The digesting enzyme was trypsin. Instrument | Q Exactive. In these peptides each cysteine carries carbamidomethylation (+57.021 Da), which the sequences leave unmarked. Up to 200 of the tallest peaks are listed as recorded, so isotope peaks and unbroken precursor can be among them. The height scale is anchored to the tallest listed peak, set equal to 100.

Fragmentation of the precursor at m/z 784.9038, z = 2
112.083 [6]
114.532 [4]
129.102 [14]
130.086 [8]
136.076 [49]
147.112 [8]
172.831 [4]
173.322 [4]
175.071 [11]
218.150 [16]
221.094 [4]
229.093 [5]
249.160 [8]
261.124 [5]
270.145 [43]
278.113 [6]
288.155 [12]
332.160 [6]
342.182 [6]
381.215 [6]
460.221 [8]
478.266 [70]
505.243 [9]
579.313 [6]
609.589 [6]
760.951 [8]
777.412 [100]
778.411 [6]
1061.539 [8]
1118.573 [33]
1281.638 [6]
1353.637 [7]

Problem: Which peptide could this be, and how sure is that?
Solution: {"SSIYGGNLPTTPYAK": "very high"}

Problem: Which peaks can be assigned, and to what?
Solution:
147.112: y1
218.150: y2
381.215: y3
478.266: y4
579.313: y5
777.412: y7
1118.573: y11
1281.638: y12
175.071: b2
288.155: b3
129.102: y1-H2O
130.086: y1-NH3
270.145: b3-H2O
221.094: YG internal
229.093: GGN internal
261.124: PY internal
278.113: YGG internal
332.160: PYA internal
136.076: Imm-Y
778.411: y7 isotope

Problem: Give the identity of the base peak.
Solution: m/z 777.412 is due to y7, that is, the last 7 residues (PTTPYAK), charge 1+.

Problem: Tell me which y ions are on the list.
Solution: y1, y2, y3, y4, y5, y7, y11 and y12.

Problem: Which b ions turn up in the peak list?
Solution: b2 and b3.

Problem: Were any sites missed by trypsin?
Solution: There are none.